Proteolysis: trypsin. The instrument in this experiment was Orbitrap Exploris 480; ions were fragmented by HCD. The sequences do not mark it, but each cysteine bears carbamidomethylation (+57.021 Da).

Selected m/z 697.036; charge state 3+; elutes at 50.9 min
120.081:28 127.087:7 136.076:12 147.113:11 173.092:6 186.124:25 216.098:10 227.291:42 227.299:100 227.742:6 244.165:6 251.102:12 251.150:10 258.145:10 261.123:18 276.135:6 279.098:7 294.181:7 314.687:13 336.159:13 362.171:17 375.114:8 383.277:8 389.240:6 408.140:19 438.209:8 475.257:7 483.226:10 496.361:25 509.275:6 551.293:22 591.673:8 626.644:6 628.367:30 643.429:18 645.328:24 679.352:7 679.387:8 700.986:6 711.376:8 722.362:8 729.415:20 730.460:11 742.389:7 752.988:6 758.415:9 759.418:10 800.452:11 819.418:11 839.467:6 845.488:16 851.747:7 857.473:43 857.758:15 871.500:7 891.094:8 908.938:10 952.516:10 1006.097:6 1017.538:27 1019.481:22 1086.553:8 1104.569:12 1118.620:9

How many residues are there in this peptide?
Residues: 20.

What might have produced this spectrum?
RLLLFSDGN(deam)SQGATPAAIEK, high, 98%

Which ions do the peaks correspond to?
147.11 = y1 | 389.24 = y3 | 628.37 = y6 | 314.69 = y6++ | 729.42 = y7 | 800.45 = y8 | 857.47 = y9 | 383.28 = b3 | 496.36 = b4 | 643.43 = b5 | 730.46 = b6 | 845.49 = b7 | 1017.54 = b9 | 509.28 = b9++ | 1104.57 = b10 | 645.33 = b12++ | 258.15 = y2-H2O | 839.47 = y9-H2O | 127.09 = b2-NH3++ | 1086.55 = b10-H2O | 722.36 = b14-H2O++ | 375.11 = internal SDGN(deam) | 120.08 = imm(F)

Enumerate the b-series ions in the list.
b3, b4, b5, b6, b7, b9, b10 and b12.

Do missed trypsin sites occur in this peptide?
1 left uncut: after R1.